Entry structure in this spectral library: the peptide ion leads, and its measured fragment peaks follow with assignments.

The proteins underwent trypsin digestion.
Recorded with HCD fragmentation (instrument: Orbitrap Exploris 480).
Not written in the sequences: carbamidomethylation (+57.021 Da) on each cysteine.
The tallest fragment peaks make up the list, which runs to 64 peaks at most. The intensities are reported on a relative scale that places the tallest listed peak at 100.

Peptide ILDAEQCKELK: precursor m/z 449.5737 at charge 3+
'101.071' '13' imm(Q)
'102.055' '22' imm(E)
'110.071' '20'
'120.081' '56'
'129.103' '100' y1-H2O
'130.087' '23' y1-NH3
'133.043' '6' imm(C(cam))
'136.076' '26'
'147.113' '44' y1
'159.077' '15'
'175.119' '17'
'185.165' '26'
'187.072' '13'
'199.181' '51' a2
'201.124' '8'
'213.158' '7'
'217.134' '19'
'227.176' '10' b2
'229.118' '14'
'230.130' '13'
'231.112' '16'
'233.165' '8'
'260.197' '23' y2
'304.162' '7'
'336.672' '6'
'384.454' '10'
'430.562' '6'
'430.897' '16'
'431.223' '8'
'434.213' '6'
'443.280' '8'
'444.728' '13'
'458.731' '11' y7-H2O²⁺
'467.736' '9' y7²⁺
'479.919' '8'
'485.255' '10'
'493.258' '12'
'503.255' '33' y8²⁺
'512.269' '6'
'521.274' '16'
'551.763' '6' y9-H2O²⁺
'552.260' '9' y9-NH3²⁺
'559.775' '8'
'560.284' '7'
'560.770' '70' y9²⁺
'566.329' '13'
'566.828' '32'
'601.263' '8'
'616.318' '13'
'617.311' '56' y10²⁺
'623.355' '9'
'645.339' '13'
'645.841' '35'
'675.380' '7'
'676.378' '7'
'677.368' '22' y5
'719.377' '8'
'788.398' '8' y6-NH3
'805.424' '16' y6
'861.342' '10'
'934.467' '11' y7
'974.424' '14'
'1004.545' '7'
'1005.515' '10'
ID confidence: very high, 99%

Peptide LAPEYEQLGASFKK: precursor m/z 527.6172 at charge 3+
'101.071' '27' imm(Q)
'102.055' '48' imm(E)
'105.066' '38'
'110.072' '28'
'120.081' '92' imm(F)
'129.066' '9'
'129.103' '100' y1-H2O
'130.087' '11' y1-NH3
'136.076' '70' imm(Y)
'143.118' '13'
'147.113' '27' y1
'157.134' '49' a2
'159.092' '19'
'171.113' '7'
'173.093' '8'
'175.120' '18'
'181.061' '15'
'185.129' '33' b2
'187.145' '13'
'199.072' '11'
'199.108' '13'
'216.098' '39' internal-GAS
'226.119' '9'
'227.102' '25'
'235.108' '16'
'272.176' '16'
'275.209' '12' y2
'319.189' '8' y6²⁺
'373.210' '11'
'381.214' '8'
'408.224' '10'
'415.196' '9'
'422.278' '8' y3
'465.602' '8'
'466.243' '39' y12³⁺
'469.258' '9'
'477.245' '8'
'500.281' '9'
'509.313' '39' y4
'510.303' '8'
'518.272' '10'
'518.755' '17'
'524.279' '12'
'581.791' '12'
'585.811' '9' y10²⁺
'597.302' '8'
'608.384' '16'
'625.851' '7'
'637.372' '40' y6
'643.352' '11'
'647.264' '24'
'650.333' '13' y11²⁺
'682.831' '12'
'690.350' '9' y12-NH3²⁺
'698.859' '59' y12²⁺
'734.380' '9' y13²⁺
'750.448' '10' y7
'752.410' '10'
'754.371' '22'
'771.442' '25'
'772.432' '11'
'900.486' '19'
'1162.586' '8'
'1170.626' '18' y10
ID confidence: very high, 99%